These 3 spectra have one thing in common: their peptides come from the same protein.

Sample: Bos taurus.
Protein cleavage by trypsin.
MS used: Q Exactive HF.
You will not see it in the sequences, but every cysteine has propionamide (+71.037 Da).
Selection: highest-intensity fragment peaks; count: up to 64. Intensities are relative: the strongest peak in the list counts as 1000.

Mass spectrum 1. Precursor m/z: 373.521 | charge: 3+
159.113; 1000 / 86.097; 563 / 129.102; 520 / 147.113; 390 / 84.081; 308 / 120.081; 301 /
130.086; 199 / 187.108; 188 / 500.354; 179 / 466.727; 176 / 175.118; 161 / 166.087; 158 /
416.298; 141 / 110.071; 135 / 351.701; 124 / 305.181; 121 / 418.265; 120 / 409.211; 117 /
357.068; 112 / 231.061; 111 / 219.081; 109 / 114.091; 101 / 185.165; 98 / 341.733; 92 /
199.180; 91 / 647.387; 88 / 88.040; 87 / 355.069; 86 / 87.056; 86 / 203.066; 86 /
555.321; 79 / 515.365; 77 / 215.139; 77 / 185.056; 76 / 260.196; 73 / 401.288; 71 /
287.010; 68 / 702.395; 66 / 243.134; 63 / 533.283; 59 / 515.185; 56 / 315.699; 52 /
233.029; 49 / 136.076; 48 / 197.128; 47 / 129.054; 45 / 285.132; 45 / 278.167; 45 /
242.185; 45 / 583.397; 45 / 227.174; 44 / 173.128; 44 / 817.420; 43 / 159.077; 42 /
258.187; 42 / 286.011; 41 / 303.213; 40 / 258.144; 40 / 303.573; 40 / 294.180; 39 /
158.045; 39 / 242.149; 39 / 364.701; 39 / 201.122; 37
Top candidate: SVDDFHLGTK, 99%
Peak identities:
* 147.113 = y1
* 305.181 = y3
* 418.265 = y4
* 555.321 = y5
* 278.167 = y5++
* 702.395 = y6
* 351.701 = y6++
* 817.420 = y7
* 409.211 = y7++
* 466.727 = y8++
* 187.108 = b2
* 129.102 = y1-H2O
* 130.086 = y1-NH3
* 201.122 = y4-NH3++
* 159.113 = a2
* 159.077 = int. GT
* 203.066 = int. DD-CO
* 231.061 = int. DD
* 285.132 = int. FH
* 515.185 = int. DDFH
* 84.081 = imm(K-NH3)
* 86.097 = imm(L/I)
* 88.040 = imm(D)
* 110.071 = imm(H)
* 120.081 = imm(F)

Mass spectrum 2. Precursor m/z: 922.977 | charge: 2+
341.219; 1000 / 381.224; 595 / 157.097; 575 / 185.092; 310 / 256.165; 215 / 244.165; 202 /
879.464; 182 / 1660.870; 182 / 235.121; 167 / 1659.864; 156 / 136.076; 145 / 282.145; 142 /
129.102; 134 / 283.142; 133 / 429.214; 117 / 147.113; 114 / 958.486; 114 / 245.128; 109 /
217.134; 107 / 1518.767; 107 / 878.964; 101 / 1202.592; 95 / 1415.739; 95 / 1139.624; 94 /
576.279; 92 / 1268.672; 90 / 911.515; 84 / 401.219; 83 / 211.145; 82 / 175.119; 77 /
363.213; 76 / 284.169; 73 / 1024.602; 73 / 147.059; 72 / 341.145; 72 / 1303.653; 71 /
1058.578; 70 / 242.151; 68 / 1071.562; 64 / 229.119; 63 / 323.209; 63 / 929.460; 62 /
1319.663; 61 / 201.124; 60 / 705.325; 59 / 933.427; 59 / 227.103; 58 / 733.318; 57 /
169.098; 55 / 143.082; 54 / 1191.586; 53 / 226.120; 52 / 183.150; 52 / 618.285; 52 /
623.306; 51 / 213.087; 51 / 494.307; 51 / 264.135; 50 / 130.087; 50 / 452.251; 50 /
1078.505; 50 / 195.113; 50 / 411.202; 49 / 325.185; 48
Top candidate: AALAGGTTMIMDFAIPHK, 99%
Peak identities:
* 147.113 = y1
* 284.169 = y2
* 381.224 = y3
* 494.307 = y4
* 958.486 = y8
* 1071.562 = y9
* 1202.592 = y10
* 1303.653 = y11
* 1518.767 = y14
* 143.082 = b2
* 256.165 = b3
* 129.102 = y1-H2O
* 130.087 = y1-NH3
* 363.213 = y3-H2O
* 242.151 = int. LAG
Probably co-isolated: SPPFFEDLTLDLQPPK, charge 2, m/z 922.48; its peaks: b2 185.092, y2 244.165, b3 282.145, y3 341.219, b4 429.214, b5 576.279, b6 705.325, y8 911.515, y9 1024.602, y10 1139.624, y11 1268.672, y12 1415.739, y14 1659.864

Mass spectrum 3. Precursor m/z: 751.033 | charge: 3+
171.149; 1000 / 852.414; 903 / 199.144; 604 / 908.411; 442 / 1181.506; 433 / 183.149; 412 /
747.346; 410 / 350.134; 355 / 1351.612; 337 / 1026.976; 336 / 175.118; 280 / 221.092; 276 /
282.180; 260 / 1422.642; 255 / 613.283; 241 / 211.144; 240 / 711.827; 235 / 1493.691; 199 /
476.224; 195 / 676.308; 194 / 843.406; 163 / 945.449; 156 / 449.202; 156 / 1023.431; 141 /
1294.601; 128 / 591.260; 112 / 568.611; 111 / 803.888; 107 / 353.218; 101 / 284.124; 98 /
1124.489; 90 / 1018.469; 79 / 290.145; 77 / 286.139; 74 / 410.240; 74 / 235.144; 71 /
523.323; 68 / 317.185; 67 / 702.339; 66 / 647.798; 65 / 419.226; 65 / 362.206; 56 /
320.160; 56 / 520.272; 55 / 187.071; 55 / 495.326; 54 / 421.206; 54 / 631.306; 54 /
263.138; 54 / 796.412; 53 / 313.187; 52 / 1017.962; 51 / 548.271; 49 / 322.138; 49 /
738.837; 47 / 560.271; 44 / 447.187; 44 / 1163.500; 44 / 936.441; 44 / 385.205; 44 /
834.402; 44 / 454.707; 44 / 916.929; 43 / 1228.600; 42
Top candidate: VVYGEPIAAGLGTDGTHHWDR, 99%
Peak identities:
* 175.118 = y1
* 290.145 = y2
* 476.224 = y3
* 613.283 = y4
* 908.411 = y7
* 454.707 = y7++
* 1023.431 = y8
* 1124.489 = y9
* 1181.506 = y10
* 591.260 = y10++
* 1294.601 = y11
* 647.798 = y11++
* 1351.612 = y12
* 676.308 = y12++
* 1422.642 = y13
* 711.827 = y13++
* 1493.691 = y14
* 747.346 = y14++
* 803.888 = y15++
* 852.414 = y16++
* 916.929 = y17++
* 945.449 = y18++
* 1026.976 = y19++
* 199.144 = b2
* 362.206 = b3
* 419.226 = b4
* 548.271 = b5
* 1163.500 = y10-H2O
* 738.837 = y14-NH3++
* 843.406 = y16-H2O++
* 936.441 = y18-H2O++
* 1017.962 = y19-H2O++
* 1018.469 = y19-NH3++
* 171.149 = a2
* 520.272 = a5
* 183.149 = int. PI-CO
* 187.071 = int. GE
* 211.144 = int. PI
* 221.092 = int. YG
* 235.144 = int. VY-CO
* 263.138 = int. VY
* 282.180 = int. PIA
* 284.124 = int. GEP
* 313.187 = int. IAAG
* 320.160 = int. VYG
* 350.134 = int. YGE
* 353.218 = int. PIAA
* 410.240 = int. PIAAG
* 447.187 = int. YGEP
* 449.202 = int. VYGE
* 523.323 = int. PIAAGL

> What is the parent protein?
Dihydropyrimidinase (DPYS, E1BFN6).

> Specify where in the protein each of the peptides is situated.
SVDDFHLGTK (116-125), AALAGGTTMIMDFAIPHK (126-143), VVYGEPIAAGLGTDGTHHWDR (304-324).

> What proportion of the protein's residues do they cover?
9%, that is 49 of 553 residues.